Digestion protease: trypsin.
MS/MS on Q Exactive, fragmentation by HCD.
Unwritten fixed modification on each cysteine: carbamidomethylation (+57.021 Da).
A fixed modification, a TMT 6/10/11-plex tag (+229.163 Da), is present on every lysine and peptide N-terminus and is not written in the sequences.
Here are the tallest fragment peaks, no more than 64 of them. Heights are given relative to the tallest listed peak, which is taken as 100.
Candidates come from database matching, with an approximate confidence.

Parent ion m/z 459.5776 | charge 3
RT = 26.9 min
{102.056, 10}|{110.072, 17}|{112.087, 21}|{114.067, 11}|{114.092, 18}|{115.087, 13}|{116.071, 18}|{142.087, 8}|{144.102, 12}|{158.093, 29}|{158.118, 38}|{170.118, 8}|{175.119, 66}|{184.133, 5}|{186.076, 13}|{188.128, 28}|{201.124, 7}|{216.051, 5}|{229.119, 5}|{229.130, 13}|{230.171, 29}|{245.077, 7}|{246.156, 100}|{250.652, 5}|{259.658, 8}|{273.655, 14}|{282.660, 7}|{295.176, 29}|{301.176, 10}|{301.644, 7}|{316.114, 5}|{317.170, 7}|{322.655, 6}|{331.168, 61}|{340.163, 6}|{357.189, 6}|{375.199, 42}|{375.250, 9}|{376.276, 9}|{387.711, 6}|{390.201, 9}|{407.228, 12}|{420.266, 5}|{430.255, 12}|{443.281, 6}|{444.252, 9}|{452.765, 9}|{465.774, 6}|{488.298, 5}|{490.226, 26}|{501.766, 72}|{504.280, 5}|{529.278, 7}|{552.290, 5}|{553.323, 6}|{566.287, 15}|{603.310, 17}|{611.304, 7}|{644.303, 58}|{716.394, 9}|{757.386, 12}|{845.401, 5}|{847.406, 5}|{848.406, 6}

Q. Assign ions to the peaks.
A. 175.12 (y(1)), 246.16 (y(2)), 375.20 (y(3)), 490.23 (y(4)), 603.31 (y(5)), 716.39 (y(6)), 390.20 (b(1)), 273.66 (b(2)^2+), 331.17 (b(3)^2+), 387.71 (b(4)^2+), 444.25 (b(5)^2+), 501.77 (b(6)^2+), 566.29 (b(7)^2+), 158.09 (y(1)-NH3), 229.13 (y(2)-NH3), 357.19 (y(3)-H2O), 529.28 (b(2)-NH3), 644.30 (b(3)-NH3), 322.66 (b(3)-NH3^2+), 757.39 (b(4)-NH3), 201.12 (int DL-CO), 229.12 (int DL), 245.08 (int DE), 316.11 (int DEA), 102.06 (immonium E), 112.09 (immonium R-NH3), 230.17 (cleaved tag)

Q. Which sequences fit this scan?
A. CRDLLDEAR
Confidence: 99%